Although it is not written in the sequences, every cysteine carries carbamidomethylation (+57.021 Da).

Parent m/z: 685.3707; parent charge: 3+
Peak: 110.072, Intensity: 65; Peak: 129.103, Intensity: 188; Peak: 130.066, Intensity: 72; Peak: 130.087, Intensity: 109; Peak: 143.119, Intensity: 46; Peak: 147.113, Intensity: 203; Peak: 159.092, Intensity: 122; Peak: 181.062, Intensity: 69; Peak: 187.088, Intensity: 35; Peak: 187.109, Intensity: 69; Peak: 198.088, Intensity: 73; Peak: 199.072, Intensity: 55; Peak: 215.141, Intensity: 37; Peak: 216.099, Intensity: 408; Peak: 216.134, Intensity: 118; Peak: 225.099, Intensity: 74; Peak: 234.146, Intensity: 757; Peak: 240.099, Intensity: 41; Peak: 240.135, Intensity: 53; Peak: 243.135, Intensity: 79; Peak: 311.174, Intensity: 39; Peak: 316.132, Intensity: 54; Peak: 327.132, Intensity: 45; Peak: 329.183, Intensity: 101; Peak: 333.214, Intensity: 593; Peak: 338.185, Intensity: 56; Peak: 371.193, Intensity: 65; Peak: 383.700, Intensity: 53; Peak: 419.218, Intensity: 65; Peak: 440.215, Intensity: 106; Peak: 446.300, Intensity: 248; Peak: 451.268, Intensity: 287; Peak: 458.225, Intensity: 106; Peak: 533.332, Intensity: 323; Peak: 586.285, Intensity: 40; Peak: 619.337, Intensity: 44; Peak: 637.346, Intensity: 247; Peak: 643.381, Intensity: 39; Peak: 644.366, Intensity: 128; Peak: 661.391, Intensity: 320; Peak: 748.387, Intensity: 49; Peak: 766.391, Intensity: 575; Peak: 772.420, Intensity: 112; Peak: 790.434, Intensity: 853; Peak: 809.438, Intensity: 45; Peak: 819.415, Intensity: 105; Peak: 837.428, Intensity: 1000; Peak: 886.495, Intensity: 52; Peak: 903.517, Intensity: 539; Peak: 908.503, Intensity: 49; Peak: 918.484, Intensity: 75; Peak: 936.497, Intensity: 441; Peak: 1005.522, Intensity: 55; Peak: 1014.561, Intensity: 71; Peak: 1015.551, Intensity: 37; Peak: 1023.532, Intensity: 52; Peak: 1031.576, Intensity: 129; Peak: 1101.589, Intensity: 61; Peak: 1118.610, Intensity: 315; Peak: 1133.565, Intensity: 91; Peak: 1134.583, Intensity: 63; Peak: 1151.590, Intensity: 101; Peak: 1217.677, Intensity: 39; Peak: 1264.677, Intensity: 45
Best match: HSLLWEAVSQLEQSIVSK (high, 99%)
Mods: none; Molecular formula: C92H148N24O29; Monoisotopic mass: 2053.0844 Da; Precursor error: +2.9 ppm; Intensity explained: 92%; Bonds covered: 16 of 17; From protein: Disabled homolog 2-interacting protein (DAB2IP, Q5VWQ8); Protein's organism: Homo sapiens; Stretches of unproven order: H1-S2
Assignments:
m/z 110.072: immonium H
m/z 129.103: y1-H2O+
m/z 130.087: y1-NH3+
m/z 147.113: y1+
m/z 159.092: immonium W
m/z 187.109: internal-VS
m/z 198.088: internal-SQ-H2O
m/z 215.141: y4-NH3++
m/z 216.099: internal-SQ
m/z 216.134: y2-H2O+
m/z 225.099: b2+
m/z 234.146: y2+
m/z 243.135: internal-LE
m/z 311.174: internal-SQL-H2O
m/z 316.132: internal-WE
m/z 329.183: internal-SQL
m/z 333.214: y3+
m/z 338.185: b3+
m/z 371.193: internal-QLE
m/z 383.700: b6++
m/z 419.218: b7++
m/z 446.300: y4+
m/z 451.268: b4+
m/z 458.225: internal-SQLE
m/z 533.332: y5+
m/z 619.337: b5-H2O+
m/z 637.346: b5+
m/z 643.381: y6-H2O+
m/z 644.366: y6-NH3+
m/z 661.391: y6+
m/z 748.387: b6-H2O+
m/z 766.391: b6+
m/z 772.420: y7-H2O+
m/z 790.434: y7+
m/z 809.438: a7+
m/z 819.415: b7-H2O+
m/z 837.428: b7+
m/z 886.495: y8-NH3+
m/z 903.517: y8+
m/z 908.503: a8+
m/z 918.484: b8-H2O+
m/z 936.497: b8+
m/z 1005.522: b9-H2O+
m/z 1023.532: b9+
m/z 1031.576: y9+
m/z 1101.589: y10-NH3+
m/z 1118.610: y10+
m/z 1151.590: b10+
m/z 1217.677: y11+
m/z 1264.677: b11+

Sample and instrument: The material is from Homo sapiens. The data were collected using HCD fragmentation.